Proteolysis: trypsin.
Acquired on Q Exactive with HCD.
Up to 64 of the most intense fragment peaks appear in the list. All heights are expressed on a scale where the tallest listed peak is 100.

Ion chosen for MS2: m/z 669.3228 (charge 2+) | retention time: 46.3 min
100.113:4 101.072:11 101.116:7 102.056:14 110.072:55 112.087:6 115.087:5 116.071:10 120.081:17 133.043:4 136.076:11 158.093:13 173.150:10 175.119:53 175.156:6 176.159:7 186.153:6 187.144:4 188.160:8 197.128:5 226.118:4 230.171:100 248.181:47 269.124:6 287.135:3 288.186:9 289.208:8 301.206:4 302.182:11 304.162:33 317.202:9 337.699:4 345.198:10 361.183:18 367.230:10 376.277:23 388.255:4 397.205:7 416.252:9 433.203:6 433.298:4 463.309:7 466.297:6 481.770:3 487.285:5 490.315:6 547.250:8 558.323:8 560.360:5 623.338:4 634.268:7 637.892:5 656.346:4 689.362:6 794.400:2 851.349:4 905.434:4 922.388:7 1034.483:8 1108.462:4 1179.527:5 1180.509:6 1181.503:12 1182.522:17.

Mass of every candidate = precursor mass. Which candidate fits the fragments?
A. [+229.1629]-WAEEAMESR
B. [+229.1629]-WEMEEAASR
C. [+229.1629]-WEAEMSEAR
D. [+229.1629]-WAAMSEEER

Candidate D, [+229.1629]-WAAMSEEER.

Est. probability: 99%
Peak assignments: 175.119 is y1, 304.162 is y2, 433.203 is y3, 851.349 is y7, 922.388 is y8, 416.252 is b1, 487.285 is b2, 558.323 is b3, 689.362 is b4, 905.434 is b6, 1034.483 is b7, 158.093 is y1-NH3, 287.135 is y2-NH3, 388.255 is a1, 102.056 is immonium E, 112.087 is immonium R-NH3, 230.171 is intact tag